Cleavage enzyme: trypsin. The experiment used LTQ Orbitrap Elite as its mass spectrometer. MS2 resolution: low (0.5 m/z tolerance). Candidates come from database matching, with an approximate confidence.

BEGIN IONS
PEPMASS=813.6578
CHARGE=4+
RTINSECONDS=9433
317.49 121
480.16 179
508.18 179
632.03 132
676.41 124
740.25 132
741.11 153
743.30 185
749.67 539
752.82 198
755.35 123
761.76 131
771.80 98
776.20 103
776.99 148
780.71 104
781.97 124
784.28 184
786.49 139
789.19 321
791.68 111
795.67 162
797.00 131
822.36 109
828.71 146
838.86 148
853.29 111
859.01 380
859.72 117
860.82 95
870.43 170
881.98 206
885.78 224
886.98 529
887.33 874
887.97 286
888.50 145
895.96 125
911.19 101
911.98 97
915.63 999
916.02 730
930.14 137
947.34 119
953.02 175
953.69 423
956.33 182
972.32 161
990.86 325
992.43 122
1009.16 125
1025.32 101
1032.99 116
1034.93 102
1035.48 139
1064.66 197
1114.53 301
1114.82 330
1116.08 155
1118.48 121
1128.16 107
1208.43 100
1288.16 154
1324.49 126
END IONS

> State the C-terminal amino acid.
Arginine, i.e. R.

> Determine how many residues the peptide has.
Residues: 30.

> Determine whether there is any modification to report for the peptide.
Yes, it has carbamidomethylation on C8 and carbamidomethylation on C11.

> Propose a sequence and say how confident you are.
AGEHIGIC[Carbamidomethyl]SVC[Carbamidomethyl]SAHPLVIEAALAFDRNSTR
Posterior probability: 99%
Other possibilities: none close

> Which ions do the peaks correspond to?
ion	m/z
y14++	781.97
y15++	838.86
y16++	887.33
y18++	990.86
y19++	1034.93
y20++	1114.82
y23+++	859.01
y25+++	915.63
b5	508.18
b14++	740.25
b15++	789.19
b13-H2O	1324.49

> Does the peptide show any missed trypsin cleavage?
1, C-terminal to R26.

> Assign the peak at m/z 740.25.
m/z 740.25 = b14++; the first 14 residues (AGEHIGICSVCSAH), charge 2+.

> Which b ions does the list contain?
b5, b14 and b15.

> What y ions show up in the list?
y14, y15, y16, y18, y19, y20, y23 and y25.